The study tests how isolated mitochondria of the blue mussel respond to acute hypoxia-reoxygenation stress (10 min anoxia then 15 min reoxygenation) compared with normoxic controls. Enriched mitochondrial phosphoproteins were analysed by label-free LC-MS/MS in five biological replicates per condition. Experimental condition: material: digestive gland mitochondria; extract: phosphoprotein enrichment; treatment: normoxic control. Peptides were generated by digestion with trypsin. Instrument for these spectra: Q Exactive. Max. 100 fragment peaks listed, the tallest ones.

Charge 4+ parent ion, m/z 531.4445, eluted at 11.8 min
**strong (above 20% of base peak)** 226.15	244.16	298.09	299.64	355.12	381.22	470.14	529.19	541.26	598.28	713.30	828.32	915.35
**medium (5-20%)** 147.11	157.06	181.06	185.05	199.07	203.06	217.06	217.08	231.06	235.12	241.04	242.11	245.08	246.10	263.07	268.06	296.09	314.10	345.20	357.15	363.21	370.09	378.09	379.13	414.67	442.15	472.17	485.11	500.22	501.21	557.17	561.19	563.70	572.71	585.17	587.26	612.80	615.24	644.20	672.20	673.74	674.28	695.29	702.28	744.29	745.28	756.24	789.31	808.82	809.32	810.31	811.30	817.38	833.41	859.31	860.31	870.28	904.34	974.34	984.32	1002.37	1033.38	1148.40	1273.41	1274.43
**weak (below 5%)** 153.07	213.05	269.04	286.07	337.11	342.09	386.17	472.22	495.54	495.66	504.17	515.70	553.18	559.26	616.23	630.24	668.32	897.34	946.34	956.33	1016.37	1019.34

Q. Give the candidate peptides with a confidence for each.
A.
  M[Oxidation]DDEDDRNNSSDDGC[Carbamidomethyl]HPK (prob. 0.99)

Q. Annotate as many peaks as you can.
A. y1 at 147.11; internal SD-18 at 185.05; b2-64 at 199.07; internal SD at 203.06; internal DE-28 at 217.08; y2-18 at 226.15; internal DD at 231.06; internal HP at 235.12; y2 at 244.16; internal DE at 245.08; b2 at 263.07; internal C[Carbamidomethyl]H at 298.09; y5^2 at 299.64; b3-64 at 314.10; internal GC[Carbamidomethyl]H at 355.12; y6^2 at 357.15; y3-18 at 363.21; b3 at 378.09; y3 at 381.22; internal DRN at 386.17; y7^2 at 414.67; internal DGC[Carbamidomethyl]H at 470.14; internal RNNS at 472.22; b8-17^2 at 495.66; internal DRNN at 500.22; y13^3 at 501.21; b8^2 at 504.17; y4 at 541.26; b9^2 at 561.19; y5 at 598.28; y6-18 at 695.29; y6 at 713.30; y14^2 at 808.82; y14^2 13C at 809.32; y7-18 at 810.31; y7-17 at 811.30; y7 at 828.32; y8-18 at 897.34; y8 at 915.35

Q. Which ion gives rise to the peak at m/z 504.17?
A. That's b8^2 at m/z 504.17, in other words the first 8 residues (MDDEDDRN), charge 2+.

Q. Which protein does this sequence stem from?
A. Apextrin C-terminal domain-containing protein (MEDL_28642, A0A8S3S184), residues 186 to 203.